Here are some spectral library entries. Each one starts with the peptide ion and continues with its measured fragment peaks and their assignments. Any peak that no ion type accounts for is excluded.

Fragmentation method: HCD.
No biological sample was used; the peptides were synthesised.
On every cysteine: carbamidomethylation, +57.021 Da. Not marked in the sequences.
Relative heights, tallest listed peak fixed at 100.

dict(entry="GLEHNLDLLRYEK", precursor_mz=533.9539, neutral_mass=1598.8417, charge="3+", mz_values=[129.1024,130.0865,143.1180,147.1129,171.1129,409.2196,411.2474,434.2372,437.2139,477.2521,514.9467,515.2835,525.2976,527.9521,528.2851,581.3227,582.3251,650.8537,662.8564,691.3742,706.3684,708.4053,715.3753,718.8663,727.3753,779.3678,892.4507], intensity_values=[23,9,50,29,31,6,82,12,10,42,18,20,7,37,42,10,32,95,6,7,24,9,100,6,72,36,6], label=["y1-H2O","y1-NH3","a2","y1","b2","a4","y6^2+","y10^3+","b4","y11^3+","y12^3+","y12^3+ isotope","y8^2+","precursor-H2O^3+","precursor-H2O^3+ isotope","b10^2+","y9^2+","y10^2+","b11^2+","y5-NH3","y11-H2O^2+","y5","y11^2+","b12-NH3^2+","b12^2+","b7","b8"])
Reliability: almost certain, 99%

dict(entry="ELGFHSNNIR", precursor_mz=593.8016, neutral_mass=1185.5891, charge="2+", mz_values=[110.0714,120.0809,175.1188,215.1388,225.0979,225.1226,243.1333,285.1339,300.1542,342.1552,361.6882,370.6933,429.1911,444.2269,463.7335,472.7383,516.2887,529.2814,566.2712,584.7962,603.3206,723.3533,740.3796,887.4505,944.4695], intensity_values=[46,27,22,45,5,24,7,6,7,5,23,53,6,7,5,16,17,7,9,16,100,6,60,8,40], label=["immonium H","immonium F","y1","a2","internal HS","b2-H2O","b2","internal FH","b3","internal GFH","y6-H2O^2+","y6^2+","internal GFHS","y7^2+","y8-H2O^2+","y8^2+","y4","y9^2+","b5-H2O","precursor-H2O^2+","y5","y6-NH3","y6","y7","y8"])
Reliability: almost certain, 99%

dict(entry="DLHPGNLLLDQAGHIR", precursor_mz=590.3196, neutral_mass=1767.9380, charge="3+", mz_values=[110.0714,175.1191,201.1235,229.1177,241.6459,244.0928,269.1246,288.2029,332.6799,348.1667,366.1769,374.1923,382.2086,398.7053,425.2603,455.2462,482.2831,495.2943,514.2831,553.3202,634.2933,664.3532,681.3784,693.8802,702.3906,719.3845,747.3782,779.3834,796.4056,860.4620,909.4896,973.5455,1022.5743,1088.5792], intensity_values=[42,17,10,8,7,8,15,9,22,18,56,14,17,15,10,10,58,10,11,58,36,23,53,8,67,11,100,11,87,63,78,11,20,13], label=["immonium H","y1","a2","b2","y4^2+","internal DQ","internal PGN","y2","y6-NH3^2+","b3-H2O","b3","b7^2+","internal PGNL","y7^2+","y3","y8^2+","y4","internal PGNLL","y14^3+","y5","b6","y6-NH3","y6","y13-NH3^2+","y13^2+","a7","b7","y7-NH3","y7","b8","y8","b9","y9","b10"])
Reliability: almost certain, 99%